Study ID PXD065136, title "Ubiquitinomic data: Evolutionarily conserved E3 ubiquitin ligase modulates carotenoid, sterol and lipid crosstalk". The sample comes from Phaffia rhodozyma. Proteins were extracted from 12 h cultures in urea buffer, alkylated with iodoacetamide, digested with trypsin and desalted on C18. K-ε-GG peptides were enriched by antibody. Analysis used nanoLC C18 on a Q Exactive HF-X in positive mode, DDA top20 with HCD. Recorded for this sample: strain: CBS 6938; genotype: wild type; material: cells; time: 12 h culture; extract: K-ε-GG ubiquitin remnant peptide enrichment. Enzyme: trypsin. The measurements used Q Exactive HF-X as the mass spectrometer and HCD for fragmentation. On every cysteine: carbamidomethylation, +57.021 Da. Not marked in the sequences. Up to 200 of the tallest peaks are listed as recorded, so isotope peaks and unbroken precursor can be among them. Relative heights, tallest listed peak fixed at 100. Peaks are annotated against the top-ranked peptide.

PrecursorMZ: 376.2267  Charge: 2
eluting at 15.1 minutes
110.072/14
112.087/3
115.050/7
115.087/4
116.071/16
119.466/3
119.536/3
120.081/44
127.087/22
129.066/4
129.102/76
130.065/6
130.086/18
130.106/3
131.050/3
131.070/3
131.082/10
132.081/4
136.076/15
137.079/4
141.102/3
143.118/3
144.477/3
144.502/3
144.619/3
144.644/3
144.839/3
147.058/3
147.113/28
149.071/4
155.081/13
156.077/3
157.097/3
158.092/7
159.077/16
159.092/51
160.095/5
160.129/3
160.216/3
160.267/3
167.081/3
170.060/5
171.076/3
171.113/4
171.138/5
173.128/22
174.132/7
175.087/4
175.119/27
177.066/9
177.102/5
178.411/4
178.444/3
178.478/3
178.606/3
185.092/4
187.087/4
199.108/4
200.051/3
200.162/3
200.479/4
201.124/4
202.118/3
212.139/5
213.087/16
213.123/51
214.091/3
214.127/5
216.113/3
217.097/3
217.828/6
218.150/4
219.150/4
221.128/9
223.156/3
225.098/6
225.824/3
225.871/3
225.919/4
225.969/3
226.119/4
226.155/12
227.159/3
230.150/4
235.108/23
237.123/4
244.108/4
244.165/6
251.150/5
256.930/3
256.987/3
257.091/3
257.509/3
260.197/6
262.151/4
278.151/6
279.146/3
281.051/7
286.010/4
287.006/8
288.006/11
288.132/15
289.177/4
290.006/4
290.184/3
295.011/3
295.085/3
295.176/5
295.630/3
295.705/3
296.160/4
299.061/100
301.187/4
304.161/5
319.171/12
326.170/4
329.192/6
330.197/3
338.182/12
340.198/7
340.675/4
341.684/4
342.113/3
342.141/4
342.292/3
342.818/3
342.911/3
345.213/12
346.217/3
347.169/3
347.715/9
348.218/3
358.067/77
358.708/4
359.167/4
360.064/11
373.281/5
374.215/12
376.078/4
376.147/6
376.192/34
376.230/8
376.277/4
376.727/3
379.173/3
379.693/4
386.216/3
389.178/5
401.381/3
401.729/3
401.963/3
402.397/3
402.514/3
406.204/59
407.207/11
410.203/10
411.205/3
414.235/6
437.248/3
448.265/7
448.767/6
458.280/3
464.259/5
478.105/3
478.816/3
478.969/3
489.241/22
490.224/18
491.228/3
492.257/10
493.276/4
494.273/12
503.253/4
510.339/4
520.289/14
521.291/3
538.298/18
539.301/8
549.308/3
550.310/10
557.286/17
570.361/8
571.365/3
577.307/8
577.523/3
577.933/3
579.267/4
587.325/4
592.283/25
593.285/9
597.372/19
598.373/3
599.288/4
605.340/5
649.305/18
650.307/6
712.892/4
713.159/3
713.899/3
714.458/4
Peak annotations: imm(H) 110.072, a(2) 127.087, y(1)-H2O 129.102, y(1)-NH3 130.086, y(1)-H2O isotope 130.106, y(1) 147.113, b(2) 155.081, y(2) 260.197, y(5)-H2O 2+ 290.184, y(6) 2+ 347.715, y(6) 2+ isotope 348.218, y(3) 373.281, precursor 2+ 376.230, b(4) 379.173, a(5) 464.259, b(5) 492.257, y(4) 510.339, b(6)-H2O 587.325, y(5) 597.372, y(5) isotope 598.373, b(6) 605.340
Plausible peptides:
- GPSHILK, probability 85%
Modified residues: none
Formula: C34H58N10O9
Precursor error: +0.0 ppm
Bonds covered: 6 of 6
Protein match: Pf11578 family protein (A0A0F7SY30)
Position in protein: 482-488
Organism: Phaffia rhodozyma
Measured neutral mass: 750.439 Da